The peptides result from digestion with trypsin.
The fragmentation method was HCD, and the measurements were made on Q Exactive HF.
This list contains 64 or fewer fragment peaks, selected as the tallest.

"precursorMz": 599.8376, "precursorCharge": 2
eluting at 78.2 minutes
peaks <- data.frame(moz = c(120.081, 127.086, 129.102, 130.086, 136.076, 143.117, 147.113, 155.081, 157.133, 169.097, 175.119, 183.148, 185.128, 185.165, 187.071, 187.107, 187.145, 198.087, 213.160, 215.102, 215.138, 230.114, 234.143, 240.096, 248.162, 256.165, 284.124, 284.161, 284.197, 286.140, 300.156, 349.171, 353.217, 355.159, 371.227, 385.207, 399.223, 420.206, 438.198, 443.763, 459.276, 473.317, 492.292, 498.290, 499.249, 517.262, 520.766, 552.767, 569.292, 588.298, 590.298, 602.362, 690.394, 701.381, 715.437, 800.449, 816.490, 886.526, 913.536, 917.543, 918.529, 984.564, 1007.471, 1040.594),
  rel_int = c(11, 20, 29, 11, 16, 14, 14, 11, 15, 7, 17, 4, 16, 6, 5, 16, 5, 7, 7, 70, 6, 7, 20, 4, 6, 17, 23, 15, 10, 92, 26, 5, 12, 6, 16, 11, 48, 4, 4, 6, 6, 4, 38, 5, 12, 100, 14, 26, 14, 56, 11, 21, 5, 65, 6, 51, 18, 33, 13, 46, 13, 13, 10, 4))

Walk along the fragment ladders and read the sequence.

The precursor has m/z 599.8376 and charge 2+, which gives a neutral mass of 1197.661 Da.

Stepping through the y ions from the C-terminus, beginning from water plus a proton (19.018):
y1 147.113: +128.095 = K
y2 234.143: +87.030 = S
y3 349.171: +115.028 = D
y4 420.206: +71.035 = A
y5 517.262: +97.056 = P
y6 588.298: +71.036 = A
y7 701.381: +113.083 = L/I
y8 800.449: +99.068 = V
y9 913.536: +113.087 = L/I
y10 984.564: +71.028 = A
What remains between the final y ion and the whole peptide (MH+)? 214.10 = a mass that would fit D + V

Starting from a proton (1.007), the b series reads from the N-terminus:
b2 215.102: +214.095 = a mass that would fit D + V
b3 286.140: +71.038 = A
b4 399.223: +113.083 = L/I
b5 498.290: +99.067 = V

The steps fix <214.095>ALVLAPADSK, where a mass stands for residues that they leave open. Each L may be isoleucine.

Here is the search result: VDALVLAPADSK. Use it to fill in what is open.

Gap 214.095 -> VD (214.095)
Total: 1197.661 Da calculated, 1197.661 Da from the precursor.

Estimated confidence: secure
Labelled peaks:
517.262,y5
286.140,b3
215.102,b2
701.381,y7
588.298,y6
800.449,y8
399.223,b4
129.102,y1-H2O
300.156,internal DAL
284.124,internal PAD
234.143,y2
371.227,a4
185.128,internal AL
187.107,a2
157.133,internal AL-CO
147.113,y1
984.564,y10
913.536,y9
353.217,internal LAPA
499.249,y5-H2O
130.086,y1-NH3
284.197,internal ALV
169.097,internal AP
213.160,internal LV
355.159,internal APAD
185.165,internal LV-CO
187.071,internal DA
498.290,b5
349.171,y3
420.206,y4